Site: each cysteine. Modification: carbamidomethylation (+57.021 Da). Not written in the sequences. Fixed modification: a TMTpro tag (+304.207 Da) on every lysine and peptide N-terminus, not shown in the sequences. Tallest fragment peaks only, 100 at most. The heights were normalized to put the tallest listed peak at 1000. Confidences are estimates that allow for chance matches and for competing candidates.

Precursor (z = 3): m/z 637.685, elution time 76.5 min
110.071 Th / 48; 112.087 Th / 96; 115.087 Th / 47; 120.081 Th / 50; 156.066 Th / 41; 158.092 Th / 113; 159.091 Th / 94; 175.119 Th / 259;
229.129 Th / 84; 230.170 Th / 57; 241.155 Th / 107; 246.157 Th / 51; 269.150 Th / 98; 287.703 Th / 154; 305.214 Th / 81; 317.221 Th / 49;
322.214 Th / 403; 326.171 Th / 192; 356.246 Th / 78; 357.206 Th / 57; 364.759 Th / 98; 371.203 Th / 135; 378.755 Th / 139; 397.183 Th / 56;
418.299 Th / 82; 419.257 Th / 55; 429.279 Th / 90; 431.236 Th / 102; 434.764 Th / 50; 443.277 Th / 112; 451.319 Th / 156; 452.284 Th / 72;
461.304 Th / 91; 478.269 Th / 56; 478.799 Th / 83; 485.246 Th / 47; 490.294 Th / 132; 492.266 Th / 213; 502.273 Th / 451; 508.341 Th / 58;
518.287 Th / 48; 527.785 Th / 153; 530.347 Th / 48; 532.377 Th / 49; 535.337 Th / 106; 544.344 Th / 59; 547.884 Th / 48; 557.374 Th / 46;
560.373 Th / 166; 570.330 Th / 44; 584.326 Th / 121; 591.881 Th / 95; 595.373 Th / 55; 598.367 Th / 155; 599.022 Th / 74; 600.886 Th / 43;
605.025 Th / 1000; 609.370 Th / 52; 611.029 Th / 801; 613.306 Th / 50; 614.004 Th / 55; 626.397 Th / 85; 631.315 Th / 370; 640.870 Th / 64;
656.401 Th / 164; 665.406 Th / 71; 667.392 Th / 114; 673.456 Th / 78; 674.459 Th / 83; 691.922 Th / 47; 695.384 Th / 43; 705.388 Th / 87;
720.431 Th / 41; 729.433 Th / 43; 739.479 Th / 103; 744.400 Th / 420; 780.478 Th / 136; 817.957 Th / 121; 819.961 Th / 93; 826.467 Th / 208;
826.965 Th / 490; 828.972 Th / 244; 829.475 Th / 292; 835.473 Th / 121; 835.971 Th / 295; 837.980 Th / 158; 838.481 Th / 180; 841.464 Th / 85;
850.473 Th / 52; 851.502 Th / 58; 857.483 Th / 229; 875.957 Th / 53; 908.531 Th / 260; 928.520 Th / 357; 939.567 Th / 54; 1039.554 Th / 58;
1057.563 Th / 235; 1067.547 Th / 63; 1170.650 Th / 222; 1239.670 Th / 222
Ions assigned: 175.119 y_1 +R, 246.157 y_2 +A, 431.236 y_4 +GQ, 502.273 y_5 +A, 631.315 y_6 +E, 744.400 y_7 +L, 857.483 y_8 +L, 928.520 y_9 +A, 1057.563 y_10 +E, 1170.650 y_11 +I, 418.299 b_1 +I, 287.703 b_2++ +R, 371.203 b_3++ +S(+79.97), 492.266 b_5++ +IE, 527.785 b_6++ +A, 584.326 b_7++ +L, 640.870 b_8++ +L, 705.388 b_9++ +E, 158.092 y_1-NH3, 229.129 y_2-NH3, 485.246 y_5-NH3, 613.306 y_6-H2O, 1039.554 y_10-H2O, 1239.670 y_12-H3PO4, 557.374 b_2-NH3, 322.214 b_3-H3PO4++, 378.755 b_4-H3PO4++, 443.277 b_5-H3PO4++, 478.799 b_6-H3PO4++, 535.337 b_7-H3PO4++, 591.881 b_8-H3PO4++, 656.401 b_9-H3PO4++, 691.922 b_10-H3PO4++, 720.431 b_11-H3PO4++, 605.025 precursor-H3PO4+++, 112.087 imm. R-NH3, 305.214 intact tag
Candidate sequences:
  IRS(+79.97)IEALLEAGQAR, probability 99%
PTMs: phosphorylation on S3
Monoisotopic mass: 1910.0311 Da
Matched intensity: 48%
Source protein: Ribosome-binding protein 1 (RRBP1, Q9P2E9)
Location: 957-970
Species: Homo sapiens
Measured neutral mass: 1910.033 Da

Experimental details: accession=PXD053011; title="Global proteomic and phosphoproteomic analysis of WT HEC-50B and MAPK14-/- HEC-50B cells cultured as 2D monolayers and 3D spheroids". The sample was prepared from Homo sapiens. Conditions of this sample: strain: HEC-50B; material: cells; time: 12 days culture; extract: phosphopeptides (Fe-NTA enrichment); mixed conditions: wild type and MAPK14 knockout, 2D monolayer and 3D spheroid; fraction: 2. Peptides were generated by digestion with trypsin. Instrument and fragmentation method: Orbitrap Exploris 480, HCD.